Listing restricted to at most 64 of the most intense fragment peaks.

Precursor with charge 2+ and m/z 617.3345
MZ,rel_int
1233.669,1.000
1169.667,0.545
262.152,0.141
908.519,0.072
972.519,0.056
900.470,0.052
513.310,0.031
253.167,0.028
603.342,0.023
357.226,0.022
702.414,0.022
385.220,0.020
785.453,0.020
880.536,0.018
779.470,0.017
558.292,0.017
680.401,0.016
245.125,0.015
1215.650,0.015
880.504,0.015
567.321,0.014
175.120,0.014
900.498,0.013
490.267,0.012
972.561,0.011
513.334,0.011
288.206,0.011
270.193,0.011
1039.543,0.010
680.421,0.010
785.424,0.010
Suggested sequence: IRDM[Oxidation]VIVESR
How sure: 99%
PTMs: oxidation on M4
Molecular formula: C51H92N16O17S
Matched intensity: 64%
Neutral mass: 1232.654 Da
Matched peaks: {"y1": 175.120, "y2-NH3": 245.125, "b2-NH3": 253.167, "y2": 262.152, "b2": 270.193, "a3": 357.226, "b3": 385.220, "y4": 490.267, "y5": 603.342, "y6": 702.414, "y7-CH4SO": 785.453, "b8-CH4SO": 908.519, "b8": 972.519, "precursor": 1233.669}

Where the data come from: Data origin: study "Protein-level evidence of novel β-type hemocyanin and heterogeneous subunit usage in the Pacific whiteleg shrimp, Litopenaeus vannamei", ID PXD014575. organism=Penaeus vannamei. The study asks whether hemocyanin isoforms predicted from the genome of the Pacific whiteleg shrimp, including a β-type subunit, are present as proteins, and how they are arranged in hexamer and dodecamer oligomers. Hemocyanin oligomer fractions from shrimp hemolymph were separated by size-exclusion HPLC, and each fraction was analysed by LC-MS/MS to identify its subunit isoforms. The sample: material: hemolymph. Digestion: trypsin. MS instrument: TripleTOF 5600.